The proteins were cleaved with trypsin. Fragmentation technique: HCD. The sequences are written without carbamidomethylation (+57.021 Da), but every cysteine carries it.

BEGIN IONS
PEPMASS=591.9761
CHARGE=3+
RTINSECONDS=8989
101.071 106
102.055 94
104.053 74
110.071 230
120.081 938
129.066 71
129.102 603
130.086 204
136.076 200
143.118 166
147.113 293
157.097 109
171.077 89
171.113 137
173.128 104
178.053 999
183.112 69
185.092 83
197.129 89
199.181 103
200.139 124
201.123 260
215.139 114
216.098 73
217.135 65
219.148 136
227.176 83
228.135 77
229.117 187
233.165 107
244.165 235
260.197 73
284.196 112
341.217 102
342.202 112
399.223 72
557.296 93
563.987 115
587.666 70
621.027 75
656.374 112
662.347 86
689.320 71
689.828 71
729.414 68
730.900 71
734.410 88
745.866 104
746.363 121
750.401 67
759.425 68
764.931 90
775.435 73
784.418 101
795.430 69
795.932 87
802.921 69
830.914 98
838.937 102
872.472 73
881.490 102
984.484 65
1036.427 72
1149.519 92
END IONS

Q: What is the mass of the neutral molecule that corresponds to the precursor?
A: 1772.906 Da, found by subtracting 1.00728 from the m/z and multiplying the difference by 3.

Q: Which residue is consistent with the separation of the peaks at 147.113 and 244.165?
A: Delta = 97.052; match: proline (P) (residue mass 97.053).

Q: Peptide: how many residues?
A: A total of 15 residues.

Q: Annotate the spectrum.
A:
147.113  y1 +K
244.165  y2 +P
1036.427  y8
1149.519  y9 +L
689.320  y11++ +DL
745.866  y12++ +L
830.914  y14++ +GI
171.113  b2 +LG
284.196  b3 +I
129.102  y1-H2O
130.086  y1-NH3
143.118  a2
102.055  immonium E
104.053  immonium M
689.828  y11++ iso1
746.363  y12++ iso1

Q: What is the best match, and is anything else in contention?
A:
- LGILDLLDEECKMPK (99%)

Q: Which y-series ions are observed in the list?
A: y1, y2, y8, y9, y11, y12 and y14.

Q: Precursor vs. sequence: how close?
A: Referenced to the computed m/z of 591.9757, the error is +0.7 ppm.

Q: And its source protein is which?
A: Unconventional myosin-Va (MYO5A, Q9Y4I1), residues 503 to 517.

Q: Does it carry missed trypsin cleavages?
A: 1, on the C-terminal side of K12.